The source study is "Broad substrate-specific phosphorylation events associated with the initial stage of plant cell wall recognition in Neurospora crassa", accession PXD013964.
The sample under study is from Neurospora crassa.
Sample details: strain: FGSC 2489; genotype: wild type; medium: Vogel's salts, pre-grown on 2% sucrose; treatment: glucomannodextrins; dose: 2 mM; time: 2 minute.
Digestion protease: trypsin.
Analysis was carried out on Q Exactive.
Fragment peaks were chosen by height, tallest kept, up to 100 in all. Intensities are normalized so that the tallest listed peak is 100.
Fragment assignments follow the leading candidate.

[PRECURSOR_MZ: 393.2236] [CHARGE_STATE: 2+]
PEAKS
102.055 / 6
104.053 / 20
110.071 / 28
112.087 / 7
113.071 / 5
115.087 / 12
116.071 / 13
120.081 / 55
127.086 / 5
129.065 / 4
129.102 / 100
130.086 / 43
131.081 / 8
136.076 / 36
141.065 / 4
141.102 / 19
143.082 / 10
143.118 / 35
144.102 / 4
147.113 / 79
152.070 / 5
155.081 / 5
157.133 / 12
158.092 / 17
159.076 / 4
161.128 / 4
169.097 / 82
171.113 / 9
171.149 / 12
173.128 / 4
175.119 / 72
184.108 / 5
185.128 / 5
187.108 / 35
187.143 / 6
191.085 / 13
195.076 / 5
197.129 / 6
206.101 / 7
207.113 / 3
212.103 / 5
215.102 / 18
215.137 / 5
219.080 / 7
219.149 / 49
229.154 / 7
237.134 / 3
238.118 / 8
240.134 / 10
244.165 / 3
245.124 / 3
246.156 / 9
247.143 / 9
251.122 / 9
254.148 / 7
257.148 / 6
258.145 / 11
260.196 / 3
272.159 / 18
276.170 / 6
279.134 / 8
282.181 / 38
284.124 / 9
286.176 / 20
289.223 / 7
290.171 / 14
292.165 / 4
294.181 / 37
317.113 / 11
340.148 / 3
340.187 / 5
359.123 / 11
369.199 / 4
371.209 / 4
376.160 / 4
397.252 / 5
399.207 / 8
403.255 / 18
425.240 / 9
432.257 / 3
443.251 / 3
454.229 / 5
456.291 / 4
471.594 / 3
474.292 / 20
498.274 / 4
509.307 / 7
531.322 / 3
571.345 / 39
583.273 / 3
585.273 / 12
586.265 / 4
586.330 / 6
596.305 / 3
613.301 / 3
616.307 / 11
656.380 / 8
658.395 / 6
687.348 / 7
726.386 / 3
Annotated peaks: 129.10 -> y1-H2O+, 147.11 -> y1+, 130.09 -> y1-NH3+, 571.35 -> y5+, 282.18 -> internal-PAL, 187.11 -> a2+, 474.29 -> y4+, 286.18 -> y5++, 403.26 -> y3+, 215.10 -> b2+, 272.16 -> y2-H2O+, 290.17 -> y2+, 284.12 -> internal-DPA, 425.24 -> internal-PALE[+14.0157]
Best hit: VDPALE[+14.0157]K (0.90)
Elemental formula: C35H60N8O12
Calculated mass: 784.4331 Da
Intensity explained: 33%
Bond coverage: 5 of 6
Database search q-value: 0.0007
Source protein: 40S ribosomal protein S8 (NCU08500, V5IPM8)
Location: 156-162
Protein's organism: Neurospora crassa
Stretches of unproven order: V1-D2